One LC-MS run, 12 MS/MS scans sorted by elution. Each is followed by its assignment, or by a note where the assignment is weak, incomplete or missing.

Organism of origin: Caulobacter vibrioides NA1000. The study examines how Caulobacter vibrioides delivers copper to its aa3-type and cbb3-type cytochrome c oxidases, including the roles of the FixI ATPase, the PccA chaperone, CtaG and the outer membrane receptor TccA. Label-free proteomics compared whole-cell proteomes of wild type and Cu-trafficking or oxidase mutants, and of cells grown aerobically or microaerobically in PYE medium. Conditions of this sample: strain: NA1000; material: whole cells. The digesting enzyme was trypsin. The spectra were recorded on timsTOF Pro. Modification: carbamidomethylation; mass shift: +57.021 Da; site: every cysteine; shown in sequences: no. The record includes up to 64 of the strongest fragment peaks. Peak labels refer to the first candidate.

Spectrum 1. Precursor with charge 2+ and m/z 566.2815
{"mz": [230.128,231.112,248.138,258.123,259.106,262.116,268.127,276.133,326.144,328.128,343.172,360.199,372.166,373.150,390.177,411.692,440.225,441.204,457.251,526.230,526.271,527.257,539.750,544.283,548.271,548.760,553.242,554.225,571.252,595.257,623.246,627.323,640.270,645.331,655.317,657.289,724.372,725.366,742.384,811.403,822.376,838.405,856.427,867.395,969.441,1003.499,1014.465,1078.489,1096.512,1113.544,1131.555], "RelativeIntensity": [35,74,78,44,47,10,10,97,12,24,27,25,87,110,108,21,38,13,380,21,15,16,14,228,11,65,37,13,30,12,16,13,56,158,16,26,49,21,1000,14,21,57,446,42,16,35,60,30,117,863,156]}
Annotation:
m/z 248.138: a2
m/z 258.123: b2-H2O
m/z 259.106: b2-NH3
m/z 276.133: b2
m/z 343.172: y3-NH3
m/z 360.199: y3
m/z 372.166: b3-H2O
m/z 373.150: b3-NH3
m/z 390.177: b3
m/z 440.225: y4-NH3
m/z 457.251: y4
m/z 526.271: y5-H2O
m/z 527.257: y5-NH3
m/z 544.283: y5
m/z 571.252: b5-NH3
m/z 627.323: y6-H2O
m/z 645.331: y6
m/z 724.372: y7-H2O
m/z 742.384: y7
m/z 856.427: y8
m/z 1003.499: y9
m/z 1131.555: p
Peptide call: QFNPTSPGQR
Reliability: 0.99
Mods: none

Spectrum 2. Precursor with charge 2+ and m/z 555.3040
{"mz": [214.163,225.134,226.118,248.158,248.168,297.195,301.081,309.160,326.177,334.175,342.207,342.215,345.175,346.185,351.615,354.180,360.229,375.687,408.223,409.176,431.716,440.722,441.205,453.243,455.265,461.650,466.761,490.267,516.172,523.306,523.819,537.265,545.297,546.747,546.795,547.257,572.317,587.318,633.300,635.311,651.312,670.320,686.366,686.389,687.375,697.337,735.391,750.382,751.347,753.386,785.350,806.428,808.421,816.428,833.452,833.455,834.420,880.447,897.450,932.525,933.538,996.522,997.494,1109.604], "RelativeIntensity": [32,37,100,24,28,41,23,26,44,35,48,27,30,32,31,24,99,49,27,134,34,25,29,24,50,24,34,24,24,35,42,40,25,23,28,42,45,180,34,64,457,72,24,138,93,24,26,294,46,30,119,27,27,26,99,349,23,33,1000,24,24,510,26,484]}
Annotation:
m/z 342.215: b3-H2O
m/z 345.175: y3-CH4SO
m/z 360.229: b3
m/z 409.176: y3
m/z 440.722: y7-NH3++
m/z 523.306: p-CH4SO++
m/z 537.265: y4
m/z 546.795: p-NH3++
m/z 587.318: y5-CH4SO
m/z 633.300: y5-H2O
m/z 651.312: y5
m/z 750.382: y6
m/z 833.452: y7-CH4SO
m/z 897.450: y7
m/z 932.525: y8-CH4SO
m/z 996.522: y8
m/z 1109.604: p
Peptide call: IVFVNKM[Oxidation]DK
Reliability: 0.99
Mods: oxidation on M7

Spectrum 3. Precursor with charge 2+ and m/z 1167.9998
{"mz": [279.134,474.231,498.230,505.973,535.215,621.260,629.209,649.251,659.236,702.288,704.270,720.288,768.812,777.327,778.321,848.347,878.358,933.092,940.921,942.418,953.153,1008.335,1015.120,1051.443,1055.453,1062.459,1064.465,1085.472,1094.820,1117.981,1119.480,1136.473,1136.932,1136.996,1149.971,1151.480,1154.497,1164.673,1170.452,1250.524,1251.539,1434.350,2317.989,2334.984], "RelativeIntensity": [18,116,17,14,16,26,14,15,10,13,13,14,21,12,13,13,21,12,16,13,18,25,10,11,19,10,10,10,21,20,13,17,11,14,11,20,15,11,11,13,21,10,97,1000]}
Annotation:
m/z 474.231: y4
m/z 535.215: b5-H2O
m/z 649.251: b6-H2O
m/z 720.288: b7-H2O
m/z 777.327: y7
m/z 848.347: y8
m/z 1062.459: y10
m/z 1085.472: b10
m/z 1154.497: b11-H2O
m/z 1250.524: y12
m/z 2334.984: p
Peptide call: EPNDPNAM[Oxidation]TVSTVDADGMPDSR
Reliability: 0.60

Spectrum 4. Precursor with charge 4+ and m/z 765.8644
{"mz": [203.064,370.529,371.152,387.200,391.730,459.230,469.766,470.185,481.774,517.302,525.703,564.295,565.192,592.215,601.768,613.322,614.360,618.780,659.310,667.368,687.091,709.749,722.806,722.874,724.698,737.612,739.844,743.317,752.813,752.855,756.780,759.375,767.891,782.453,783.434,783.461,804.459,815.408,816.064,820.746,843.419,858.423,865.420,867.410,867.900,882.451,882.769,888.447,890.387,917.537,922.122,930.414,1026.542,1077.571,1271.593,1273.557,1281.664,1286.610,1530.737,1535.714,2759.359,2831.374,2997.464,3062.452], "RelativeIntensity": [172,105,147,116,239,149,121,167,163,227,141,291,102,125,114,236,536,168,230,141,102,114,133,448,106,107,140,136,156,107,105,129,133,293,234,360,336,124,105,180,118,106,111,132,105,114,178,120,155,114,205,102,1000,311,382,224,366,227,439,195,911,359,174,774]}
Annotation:
m/z 203.064: a2
m/z 387.200: y3
m/z 391.730: y7++
m/z 470.185: b5
m/z 564.295: y10++
m/z 614.360: y5
m/z 722.874: y13++
m/z 743.317: b15-H2O++
m/z 782.453: y7
m/z 820.746: y23+++
m/z 890.387: b17++
m/z 1026.542: y9
m/z 1273.557: b25++
m/z 1281.664: y12
m/z 2759.359: y26
Peptide call: DDAPAMTAGHHIGDNIYGPTPM[Oxidation]PAVKPDR
Reliability: 0.90
Mods: oxidation on M22

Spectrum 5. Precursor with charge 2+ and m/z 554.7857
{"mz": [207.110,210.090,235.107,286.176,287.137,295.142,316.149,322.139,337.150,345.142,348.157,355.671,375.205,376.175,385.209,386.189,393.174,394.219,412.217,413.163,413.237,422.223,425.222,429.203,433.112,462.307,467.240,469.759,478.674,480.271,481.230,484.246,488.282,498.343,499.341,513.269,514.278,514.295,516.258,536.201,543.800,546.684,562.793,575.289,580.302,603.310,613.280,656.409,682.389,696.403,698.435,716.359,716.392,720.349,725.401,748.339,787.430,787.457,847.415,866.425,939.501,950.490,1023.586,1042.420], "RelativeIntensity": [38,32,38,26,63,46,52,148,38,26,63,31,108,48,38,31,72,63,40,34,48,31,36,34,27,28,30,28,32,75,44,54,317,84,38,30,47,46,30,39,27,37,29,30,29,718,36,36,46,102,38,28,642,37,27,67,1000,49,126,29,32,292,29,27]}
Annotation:
m/z 235.107: internal-AY
m/z 287.137: y2-NH3
m/z 322.139: b3
m/z 385.209: y7-H2O++
m/z 393.174: b4
m/z 394.219: y7++
m/z 413.237: internal-ALDL
m/z 467.240: y8-NH3++
m/z 488.282: y4
m/z 603.310: y5
m/z 716.359: b7-H2O
m/z 716.392: y6
m/z 787.430: y7
m/z 950.490: y8
Peptide call: SAYALDLAER
Reliability: 0.99
Mods: none

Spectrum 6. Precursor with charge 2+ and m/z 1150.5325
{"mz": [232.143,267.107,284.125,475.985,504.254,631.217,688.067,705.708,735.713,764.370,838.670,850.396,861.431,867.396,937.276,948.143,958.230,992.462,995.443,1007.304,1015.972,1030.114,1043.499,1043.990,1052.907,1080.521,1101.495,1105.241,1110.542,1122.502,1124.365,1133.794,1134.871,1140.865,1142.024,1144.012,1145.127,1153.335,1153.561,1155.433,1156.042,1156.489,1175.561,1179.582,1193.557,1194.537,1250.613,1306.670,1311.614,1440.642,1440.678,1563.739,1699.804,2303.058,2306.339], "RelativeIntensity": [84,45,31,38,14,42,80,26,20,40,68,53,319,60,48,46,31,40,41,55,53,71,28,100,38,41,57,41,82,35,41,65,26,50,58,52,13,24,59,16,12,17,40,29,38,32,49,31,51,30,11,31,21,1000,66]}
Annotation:
m/z 232.143: y2
m/z 284.125: internal-EPG
m/z 764.370: y7
m/z 850.396: y15++
m/z 861.431: y8
m/z 867.396: b8
m/z 995.443: b9
m/z 1043.499: y19++
m/z 1142.024: p-NH3++
m/z 1179.582: b11
m/z 1699.804: y15
Peptide call: VDGDITHEQLAMEPGAEFQGR
Reliability: 0.90
Mods: none

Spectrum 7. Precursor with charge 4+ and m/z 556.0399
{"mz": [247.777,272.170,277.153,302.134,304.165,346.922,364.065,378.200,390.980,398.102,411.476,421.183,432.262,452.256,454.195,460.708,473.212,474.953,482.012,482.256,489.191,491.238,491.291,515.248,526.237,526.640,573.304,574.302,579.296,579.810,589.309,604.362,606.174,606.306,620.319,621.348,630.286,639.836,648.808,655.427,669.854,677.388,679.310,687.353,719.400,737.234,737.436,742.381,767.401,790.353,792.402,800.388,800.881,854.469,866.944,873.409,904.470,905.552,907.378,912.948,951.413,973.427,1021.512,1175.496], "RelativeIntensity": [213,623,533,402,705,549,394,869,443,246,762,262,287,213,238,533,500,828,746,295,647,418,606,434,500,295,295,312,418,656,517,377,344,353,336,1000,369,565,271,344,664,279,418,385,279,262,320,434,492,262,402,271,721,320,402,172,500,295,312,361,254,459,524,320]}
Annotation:
m/z 378.200: b3
m/z 491.291: b4
m/z 579.296: y10-H2O++
m/z 604.362: b5
m/z 620.319: y5
m/z 687.353: y12++
m/z 719.400: b6
m/z 767.401: y6
m/z 792.402: b14-H2O++
m/z 800.388: y14-H2O++
m/z 800.881: y14-NH3++
m/z 904.470: y7
Peptide call: TLYILDEPTTGLHFEDTKK
Reliability: 0.90
Mods: none

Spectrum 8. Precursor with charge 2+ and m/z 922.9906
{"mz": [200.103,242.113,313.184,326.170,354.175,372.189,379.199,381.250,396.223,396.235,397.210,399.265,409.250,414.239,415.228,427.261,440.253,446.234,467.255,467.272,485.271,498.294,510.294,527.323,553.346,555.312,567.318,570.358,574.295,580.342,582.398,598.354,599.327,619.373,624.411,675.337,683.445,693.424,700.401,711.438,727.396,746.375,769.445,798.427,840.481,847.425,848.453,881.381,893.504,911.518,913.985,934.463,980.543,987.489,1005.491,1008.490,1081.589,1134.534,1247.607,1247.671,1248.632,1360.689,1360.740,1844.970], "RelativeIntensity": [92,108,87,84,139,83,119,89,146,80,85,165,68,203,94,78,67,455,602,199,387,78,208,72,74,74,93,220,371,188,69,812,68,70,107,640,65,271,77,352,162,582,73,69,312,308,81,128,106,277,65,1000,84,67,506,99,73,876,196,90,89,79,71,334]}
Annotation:
m/z 200.103: b2
m/z 313.184: b3
m/z 372.189: internal-ATQA
m/z 396.223: b4-H2O
m/z 397.210: b4-NH3
m/z 414.239: b4
m/z 446.234: y4
m/z 467.255: b5-H2O
m/z 485.271: b5
m/z 570.358: a6
m/z 574.295: y5
m/z 580.342: b6-H2O
m/z 598.354: b6
m/z 675.337: y6
m/z 683.445: a7
m/z 693.424: b7-H2O
m/z 711.438: b7
m/z 746.375: y7
m/z 840.481: b8
m/z 847.425: y8
m/z 893.504: b9-H2O
m/z 911.518: b9
m/z 913.985: p-H2O++
m/z 934.463: y9
m/z 980.543: b10-H2O
m/z 987.489: y10-H2O
m/z 1005.491: y10
m/z 1081.589: b11-H2O
m/z 1134.534: y11
m/z 1247.607: y12
m/z 1360.689: y13
m/z 1844.970: p
Peptide call: AQITALLEASTATQAEAR
Reliability: 0.99
Mods: none

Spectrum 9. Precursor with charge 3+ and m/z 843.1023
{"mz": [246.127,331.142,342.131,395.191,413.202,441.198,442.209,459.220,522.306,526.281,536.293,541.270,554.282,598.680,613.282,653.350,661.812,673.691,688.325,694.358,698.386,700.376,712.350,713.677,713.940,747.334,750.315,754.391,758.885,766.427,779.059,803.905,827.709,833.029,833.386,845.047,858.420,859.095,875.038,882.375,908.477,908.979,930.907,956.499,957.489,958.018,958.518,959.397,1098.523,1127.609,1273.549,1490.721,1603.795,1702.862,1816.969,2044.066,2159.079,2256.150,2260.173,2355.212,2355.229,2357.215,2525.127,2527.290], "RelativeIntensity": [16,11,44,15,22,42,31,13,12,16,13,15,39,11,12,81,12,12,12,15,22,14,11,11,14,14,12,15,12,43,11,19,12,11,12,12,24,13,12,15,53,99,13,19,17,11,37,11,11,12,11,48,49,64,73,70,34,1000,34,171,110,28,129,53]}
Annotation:
m/z 342.131: internal-PDE
m/z 413.202: internal-TVPD
m/z 441.198: internal-VPDE
m/z 554.282: internal-PDEVI
m/z 613.282: b6
m/z 653.350: internal-PDEVIV
m/z 661.812: y11++
m/z 688.325: y12-H2O++
m/z 694.358: y6-H2O
m/z 712.350: b7
m/z 908.477: b17++
m/z 908.979: b17++ isotope
m/z 956.499: y8
m/z 958.018: y17++
m/z 1490.721: y13
m/z 1603.795: y14
m/z 1702.862: y15
m/z 2044.066: y18
m/z 2159.079: y19
m/z 2256.150: y20
m/z 2355.212: y21
m/z 2527.290: p
Peptide call: ATVPDEVIVLPAHNDPFEGLHTR
Reliability: 0.99
Mods: none

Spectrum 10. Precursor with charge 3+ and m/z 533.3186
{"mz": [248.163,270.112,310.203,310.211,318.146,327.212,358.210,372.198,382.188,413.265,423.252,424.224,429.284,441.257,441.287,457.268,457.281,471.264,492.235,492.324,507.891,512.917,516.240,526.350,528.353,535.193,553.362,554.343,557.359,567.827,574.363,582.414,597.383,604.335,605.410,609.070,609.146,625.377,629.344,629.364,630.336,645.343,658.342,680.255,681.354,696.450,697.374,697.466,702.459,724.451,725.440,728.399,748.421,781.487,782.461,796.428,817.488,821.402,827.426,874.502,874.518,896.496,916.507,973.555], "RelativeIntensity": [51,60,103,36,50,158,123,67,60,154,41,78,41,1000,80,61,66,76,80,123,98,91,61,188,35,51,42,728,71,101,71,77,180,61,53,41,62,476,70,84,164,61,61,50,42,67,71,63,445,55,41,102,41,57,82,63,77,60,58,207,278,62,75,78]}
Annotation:
m/z 327.212: b3
m/z 358.210: internal-PLF
m/z 413.265: a4
m/z 423.252: b4-H2O
m/z 424.224: b4-NH3
m/z 441.257: b4
m/z 457.281: internal-PLFV
m/z 492.324: y4
m/z 526.350: a5
m/z 554.343: b5
m/z 597.383: a6
m/z 605.410: y5
m/z 625.377: b6
m/z 696.450: a7
m/z 702.459: y6
m/z 724.451: b7
m/z 817.488: y7
m/z 874.502: y8
m/z 896.496: b9
m/z 973.555: y9
Peptide call: RGLNIAVGDPLFVVK
Reliability: 0.99
Mods: none

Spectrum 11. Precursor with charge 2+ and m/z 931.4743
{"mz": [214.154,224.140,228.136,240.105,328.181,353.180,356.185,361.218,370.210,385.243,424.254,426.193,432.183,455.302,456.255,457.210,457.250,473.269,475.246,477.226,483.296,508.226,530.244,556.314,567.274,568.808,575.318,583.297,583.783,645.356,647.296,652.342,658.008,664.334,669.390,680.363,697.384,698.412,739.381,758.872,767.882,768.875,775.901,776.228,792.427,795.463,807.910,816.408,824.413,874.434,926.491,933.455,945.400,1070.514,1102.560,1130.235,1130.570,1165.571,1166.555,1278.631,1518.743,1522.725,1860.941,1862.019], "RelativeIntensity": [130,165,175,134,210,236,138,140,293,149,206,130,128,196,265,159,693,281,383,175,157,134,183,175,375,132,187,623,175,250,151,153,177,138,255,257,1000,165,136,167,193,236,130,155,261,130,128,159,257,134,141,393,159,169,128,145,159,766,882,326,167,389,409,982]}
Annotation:
m/z 328.181: b3
m/z 370.210: internal-LQQ
m/z 457.250: y4-H2O
m/z 475.246: y4
m/z 556.314: y5-H2O
m/z 567.274: b5-NH3
m/z 645.356: y6
m/z 669.390: a6
m/z 680.363: b6-NH3
m/z 697.384: b6
m/z 758.872: y13-H2O++
m/z 767.882: y13++
m/z 792.427: y7
m/z 824.413: y14++
m/z 1070.514: b9
m/z 1165.571: y10
m/z 1278.631: y11
Peptide call: DVLQQLPM[Oxidation]EFAVEAQK
Reliability: 0.90
Mods: oxidation on M8

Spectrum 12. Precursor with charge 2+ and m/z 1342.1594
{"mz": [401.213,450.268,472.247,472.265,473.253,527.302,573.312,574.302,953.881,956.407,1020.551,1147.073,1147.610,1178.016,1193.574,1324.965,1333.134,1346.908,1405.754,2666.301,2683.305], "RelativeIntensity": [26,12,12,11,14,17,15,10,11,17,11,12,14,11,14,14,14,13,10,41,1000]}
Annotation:
m/z 401.213: y3
m/z 472.247: y4
m/z 1147.610: y10
m/z 1333.134: p-H2O++
m/z 2683.305: p
Peptide call: TPIVDAYTTDDSSGLFTNVITAEPR
Reliability: 0.60